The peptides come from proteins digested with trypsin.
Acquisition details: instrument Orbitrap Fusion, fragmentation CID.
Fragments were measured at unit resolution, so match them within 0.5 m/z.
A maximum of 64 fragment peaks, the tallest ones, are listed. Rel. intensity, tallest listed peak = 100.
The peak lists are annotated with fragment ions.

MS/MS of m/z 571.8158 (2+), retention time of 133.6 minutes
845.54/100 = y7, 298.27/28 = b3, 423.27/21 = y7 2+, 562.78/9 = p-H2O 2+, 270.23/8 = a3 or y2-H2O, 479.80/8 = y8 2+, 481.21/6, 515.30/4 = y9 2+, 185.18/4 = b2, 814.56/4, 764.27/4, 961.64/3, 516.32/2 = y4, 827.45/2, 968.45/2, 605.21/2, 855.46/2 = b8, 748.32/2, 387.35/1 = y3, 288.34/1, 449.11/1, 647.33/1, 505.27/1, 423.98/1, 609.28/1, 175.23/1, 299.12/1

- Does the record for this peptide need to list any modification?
  Yes, the following: acetylation on the N-terminus.

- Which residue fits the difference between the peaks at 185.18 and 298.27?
  The residue matching the gap of 113.09 is leucine or isoleucine (L/I), residue mass 113.08.

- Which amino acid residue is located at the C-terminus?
  Arginine, R.

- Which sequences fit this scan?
  (+42.01)-AALPTMEVLR
Reliability: 99%

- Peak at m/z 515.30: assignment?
  The peak at m/z 515.30 is the ion y9 2+, which here means the last 9 residues (ALPTMEVLR), charge 2+.

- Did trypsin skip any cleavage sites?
  No, none.

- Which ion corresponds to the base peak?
  m/z 845.54 is identified as y7, representing the last 7 residues (PTMEVLR), charge 1+.